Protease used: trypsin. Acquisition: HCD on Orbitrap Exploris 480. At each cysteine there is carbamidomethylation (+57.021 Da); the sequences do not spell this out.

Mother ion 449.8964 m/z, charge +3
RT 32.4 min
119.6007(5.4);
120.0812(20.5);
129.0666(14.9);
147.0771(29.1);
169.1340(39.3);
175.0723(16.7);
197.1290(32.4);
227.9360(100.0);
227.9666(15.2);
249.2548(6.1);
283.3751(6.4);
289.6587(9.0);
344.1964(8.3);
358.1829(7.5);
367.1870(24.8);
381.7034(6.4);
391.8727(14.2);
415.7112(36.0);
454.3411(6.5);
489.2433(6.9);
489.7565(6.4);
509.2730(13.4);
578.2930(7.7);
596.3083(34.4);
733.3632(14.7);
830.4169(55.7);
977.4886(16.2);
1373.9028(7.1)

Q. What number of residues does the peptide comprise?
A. 13 residues in total.

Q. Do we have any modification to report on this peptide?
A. None to report.

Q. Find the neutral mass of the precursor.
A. 1346.667 Da [(m/z − 1.00728) × 3].

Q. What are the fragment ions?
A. 120.0812 is F immonium | 147.0771 is a2 | 169.1340 is int PV-CO | 175.0723 is b2 | 197.1290 is int PV | 344.1964 is int PVF | 358.1829 is y7-H2O²⁺ | 367.1870 is y7²⁺ | 391.8727 is y11³⁺ | 415.7112 is y8²⁺ | 489.2433 is y9²⁺ | 509.2730 is y5 | 578.2930 is y6-H2O | 596.3083 is y6 | 733.3632 is y7 | 830.4169 is y8 | 977.4886 is y9

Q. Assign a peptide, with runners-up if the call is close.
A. SSPVFPHSGFGTK - very high, 99%